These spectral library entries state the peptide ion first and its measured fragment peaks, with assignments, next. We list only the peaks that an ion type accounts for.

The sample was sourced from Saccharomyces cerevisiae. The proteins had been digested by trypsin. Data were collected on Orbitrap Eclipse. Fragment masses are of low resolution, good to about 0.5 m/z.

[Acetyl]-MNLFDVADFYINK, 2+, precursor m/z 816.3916
260.91,12 "y2+"
287.98,10 "b2+"
374.25,22 "y3+"
537.22,34 "y4+"
548.16,20 "b4+"
663.27,21 "b5+"
684.27,34 "y5+"
720.80,48 "y12-H2O++"
762.28,100 "b6+"
763.40,62 "b6+ isotope"
870.36,61 "y7+"
931.33,26 "b8-NH3+"
1084.41,31 "y9+"
1231.48,31 "y10+"
1232.52,10 "y10+ isotope"
1258.32,39 "b10+"
1259.38,21 "b10+ isotope"
Confidence in the match: very high